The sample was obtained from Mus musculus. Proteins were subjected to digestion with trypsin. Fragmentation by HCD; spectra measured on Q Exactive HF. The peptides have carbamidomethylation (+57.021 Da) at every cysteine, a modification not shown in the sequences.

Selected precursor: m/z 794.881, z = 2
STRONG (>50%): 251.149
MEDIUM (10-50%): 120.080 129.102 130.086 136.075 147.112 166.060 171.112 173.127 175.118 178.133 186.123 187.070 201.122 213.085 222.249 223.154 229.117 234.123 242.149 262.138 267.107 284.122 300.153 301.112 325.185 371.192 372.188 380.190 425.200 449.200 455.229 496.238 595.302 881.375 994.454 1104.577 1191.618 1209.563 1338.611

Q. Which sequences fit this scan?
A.
- LHEWEDALVAYDK (99%)

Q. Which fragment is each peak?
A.
147.112  y1
262.138  y2
425.200  y3
496.238  y4
595.302  y5
1209.563  y10
1338.611  y11
251.149  b2
380.190  b3
881.375  b7
994.454  b8
129.102  y1-H2O
130.086  y1-NH3
223.154  a2
171.112  internal VA
187.070  internal DA
267.107  internal HE
300.153  internal DAL
449.200  internal VAYD
136.075  imm. Y

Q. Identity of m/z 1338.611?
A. m/z 1338.611 is due to y11, that is, the last 11 residues (EWEDALVAYDK), charge 1+.

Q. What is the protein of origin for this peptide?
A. Serine/threonine-protein kinase mTOR (Mtor, Q9JLN9), residues 1453 to 1465.